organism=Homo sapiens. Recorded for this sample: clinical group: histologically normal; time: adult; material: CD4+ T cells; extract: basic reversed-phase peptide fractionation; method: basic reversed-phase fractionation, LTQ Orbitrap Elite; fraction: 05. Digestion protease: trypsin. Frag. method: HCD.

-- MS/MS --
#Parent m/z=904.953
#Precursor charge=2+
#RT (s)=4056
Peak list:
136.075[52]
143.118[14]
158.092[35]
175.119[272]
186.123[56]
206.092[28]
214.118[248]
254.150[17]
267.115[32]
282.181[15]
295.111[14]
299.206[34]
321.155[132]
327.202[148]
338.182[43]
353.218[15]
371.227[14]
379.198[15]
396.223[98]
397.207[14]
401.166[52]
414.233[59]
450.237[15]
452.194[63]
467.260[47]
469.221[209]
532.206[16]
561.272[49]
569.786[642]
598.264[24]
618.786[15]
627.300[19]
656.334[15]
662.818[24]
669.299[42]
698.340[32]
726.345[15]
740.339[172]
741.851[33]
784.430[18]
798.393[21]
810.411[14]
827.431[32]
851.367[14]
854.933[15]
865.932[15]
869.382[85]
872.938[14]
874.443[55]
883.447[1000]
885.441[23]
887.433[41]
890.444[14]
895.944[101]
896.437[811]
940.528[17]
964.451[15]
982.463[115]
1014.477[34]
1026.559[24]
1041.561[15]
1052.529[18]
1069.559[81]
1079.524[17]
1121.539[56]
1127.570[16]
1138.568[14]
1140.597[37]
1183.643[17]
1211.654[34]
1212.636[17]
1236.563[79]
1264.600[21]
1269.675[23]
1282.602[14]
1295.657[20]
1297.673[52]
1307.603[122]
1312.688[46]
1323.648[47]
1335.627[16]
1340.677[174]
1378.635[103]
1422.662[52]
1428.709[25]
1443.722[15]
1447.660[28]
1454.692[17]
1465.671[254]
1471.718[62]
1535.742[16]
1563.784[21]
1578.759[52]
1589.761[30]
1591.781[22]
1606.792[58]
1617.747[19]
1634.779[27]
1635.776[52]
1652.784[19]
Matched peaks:
m/z 175.119: y1 +R
m/z 338.182: y2 +Y
m/z 469.221: y3 +M
m/z 598.264: y4 +E
m/z 669.299: y5 +A
m/z 740.339: y6 +A
m/z 869.382: y7 +E
m/z 982.463: y8 +L
m/z 1138.568: y9 +R
m/z 569.786: y9^2
m/z 627.300: y10^2 +D
m/z 662.818: y11^2 +A
m/z 698.340: y12^2 +A
m/z 741.851: y13^2 +S
m/z 798.393: y14^2 +I
m/z 854.933: y15^2 +I
m/z 214.118: b2 +[+43.0058]-GI
m/z 327.202: b3 +I
m/z 414.233: b4 +S
m/z 827.431: b8
m/z 940.528: b9 +L
m/z 1069.559: b10 +E
m/z 1140.597: b11 +A
m/z 1340.677: b13 +AE
m/z 1471.718: b14 +M
m/z 1634.779: b15 +Y
m/z 158.092: y1-NH3
m/z 321.155: y2-NH3
m/z 452.194: y3-NH3
m/z 851.367: y7-H2O
m/z 964.451: y8-H2O
m/z 1121.539: y9-NH3
m/z 561.272: y9-NH3^2
m/z 1236.563: y10-NH3
m/z 618.786: y10-NH3^2
m/z 1307.603: y11-NH3
m/z 1378.635: y12-NH3
m/z 1465.671: y13-NH3
m/z 1578.759: y14-NH3
m/z 396.223: b4-H2O
m/z 467.260: b5-H2O
m/z 810.411: b8-NH3
m/z 1052.529: b10-NH3
m/z 1323.648: b13-NH3
m/z 1454.692: b14-NH3
m/z 1617.747: b15-NH3
m/z 186.123: a2
m/z 299.206: a3
m/z 1041.561: a10
m/z 1312.688: a13
m/z 1443.722: a14
m/z 1606.792: a15
m/z 895.944: precursor-H2O^2
m/z 896.437: precursor-NH3^2
m/z 267.115: int MY-CO
m/z 295.111: int MY
m/z 401.166: int EAAE
m/z 136.075: Y immonium
m/z 1635.776: b15+i
Peptide call: [+43.0058]-GIISAADRLEAAEMYR - 99%
Formula: C76H125N23O26S
Calculated monoisotopic mass: 1807.8887 Da
From protein: Uridine 5'-monophosphate synthase (UMPS, P11172)
Location: 452-467
Species: Homo sapiens
Measured neutral mass: 1807.891 Da